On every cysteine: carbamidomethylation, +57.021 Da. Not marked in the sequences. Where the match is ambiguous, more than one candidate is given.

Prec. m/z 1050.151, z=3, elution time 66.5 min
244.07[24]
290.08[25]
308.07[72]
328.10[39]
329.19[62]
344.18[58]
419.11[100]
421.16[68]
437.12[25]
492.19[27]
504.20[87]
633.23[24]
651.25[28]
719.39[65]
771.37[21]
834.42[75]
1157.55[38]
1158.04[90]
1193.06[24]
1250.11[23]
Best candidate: TLECM(+15.99)IAPTQEGGIYYTGPTDDFSRPGR 0.90
Modifications: oxidation on M5
Formula: C135H206N36O47S2
Calculated monoisotopic mass: 3147.4278 Da
Share of listed intensity explained: 63%
Bond coverage: 7 of 27
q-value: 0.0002
Order taken from the database: T1-E3, C4-M5, P8-D21, F23-R25, P26-R28
Peak identities: y3 at 329.19, y6 at 719.39, y7 at 834.42, y21++ at 1157.55, y22++ at 1193.06, b3 at 344.18, b5 at 651.25, b5-H2O at 633.23, b7-CH4SO at 771.37, internal ECM(+15.99)-H2O at 419.11, internal CM(+15.99)I at 421.16, internal ECM(+15.99) at 437.12, internal CM(+15.99)IA at 492.19

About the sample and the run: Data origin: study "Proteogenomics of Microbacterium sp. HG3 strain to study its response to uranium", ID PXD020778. This sample is of Microbacterium sp. origin. Recorded for this sample: strain: HG3. Cleaved with trypsin. Recorded on Q Exactive HF.